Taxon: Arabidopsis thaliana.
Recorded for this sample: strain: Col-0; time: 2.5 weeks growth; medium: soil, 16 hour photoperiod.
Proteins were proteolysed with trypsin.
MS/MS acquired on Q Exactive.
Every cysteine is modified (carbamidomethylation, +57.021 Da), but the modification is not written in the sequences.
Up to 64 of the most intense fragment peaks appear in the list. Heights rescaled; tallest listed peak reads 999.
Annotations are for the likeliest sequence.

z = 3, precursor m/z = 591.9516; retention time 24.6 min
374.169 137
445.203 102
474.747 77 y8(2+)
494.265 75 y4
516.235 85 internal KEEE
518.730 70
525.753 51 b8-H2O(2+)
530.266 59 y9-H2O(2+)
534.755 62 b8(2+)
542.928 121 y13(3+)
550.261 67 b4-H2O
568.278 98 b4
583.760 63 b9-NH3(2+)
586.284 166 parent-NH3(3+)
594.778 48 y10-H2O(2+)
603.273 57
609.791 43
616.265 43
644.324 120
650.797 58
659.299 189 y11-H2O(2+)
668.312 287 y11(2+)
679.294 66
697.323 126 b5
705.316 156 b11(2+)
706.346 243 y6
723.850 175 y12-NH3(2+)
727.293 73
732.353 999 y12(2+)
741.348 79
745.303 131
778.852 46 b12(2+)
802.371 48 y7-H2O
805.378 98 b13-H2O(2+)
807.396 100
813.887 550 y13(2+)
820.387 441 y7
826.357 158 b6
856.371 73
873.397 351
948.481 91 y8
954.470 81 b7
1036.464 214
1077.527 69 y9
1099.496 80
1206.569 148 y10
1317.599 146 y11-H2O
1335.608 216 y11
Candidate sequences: {"FYKEEEKNDPEFAK": 0.75, "FYKEEEKNEPDFAK": 0.20}
Observed mass: 1772.833 Da